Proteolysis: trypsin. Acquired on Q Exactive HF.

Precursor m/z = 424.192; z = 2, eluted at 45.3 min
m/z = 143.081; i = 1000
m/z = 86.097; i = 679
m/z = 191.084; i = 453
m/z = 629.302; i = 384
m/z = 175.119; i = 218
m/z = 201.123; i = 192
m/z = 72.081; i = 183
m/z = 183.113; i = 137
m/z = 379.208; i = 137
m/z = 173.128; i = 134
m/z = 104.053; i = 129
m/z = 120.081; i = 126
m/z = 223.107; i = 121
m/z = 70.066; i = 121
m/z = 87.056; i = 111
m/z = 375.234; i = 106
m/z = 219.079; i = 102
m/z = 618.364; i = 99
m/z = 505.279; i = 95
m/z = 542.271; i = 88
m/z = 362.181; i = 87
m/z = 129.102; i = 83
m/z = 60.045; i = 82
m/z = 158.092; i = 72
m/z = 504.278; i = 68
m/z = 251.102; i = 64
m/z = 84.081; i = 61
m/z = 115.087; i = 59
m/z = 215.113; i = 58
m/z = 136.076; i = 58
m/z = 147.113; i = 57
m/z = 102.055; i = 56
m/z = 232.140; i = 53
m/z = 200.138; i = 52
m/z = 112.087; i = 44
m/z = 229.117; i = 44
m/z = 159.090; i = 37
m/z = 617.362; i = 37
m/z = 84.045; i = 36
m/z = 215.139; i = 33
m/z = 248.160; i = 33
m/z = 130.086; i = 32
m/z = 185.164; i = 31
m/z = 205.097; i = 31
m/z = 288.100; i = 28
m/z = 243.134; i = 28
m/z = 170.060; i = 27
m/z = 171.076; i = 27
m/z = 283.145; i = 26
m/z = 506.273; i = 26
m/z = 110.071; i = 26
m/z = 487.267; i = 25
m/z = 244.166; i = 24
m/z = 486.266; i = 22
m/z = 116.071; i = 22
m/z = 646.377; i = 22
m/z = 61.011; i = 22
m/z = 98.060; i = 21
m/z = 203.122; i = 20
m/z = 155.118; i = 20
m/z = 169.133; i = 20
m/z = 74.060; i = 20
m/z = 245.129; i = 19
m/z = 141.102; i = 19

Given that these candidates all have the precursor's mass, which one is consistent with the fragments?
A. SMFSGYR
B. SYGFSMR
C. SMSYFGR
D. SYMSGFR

Best fit: C

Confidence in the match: 0.99
Annotation: 191.084 -> a2 | 629.302 -> y5 | 175.119 -> y1 | 379.208 -> y3 | 104.053 -> M immonium | 120.081 -> F immonium | 219.079 -> b2 | 542.271 -> y4 | 362.181 -> y3-NH3 | 60.045 -> a1 | 158.092 -> y1-NH3 | 215.113 -> y2-NH3 | 136.076 -> Y immonium | 232.140 -> y2 | 112.087 -> R-NH3 immonium | 288.100 -> b3-H2O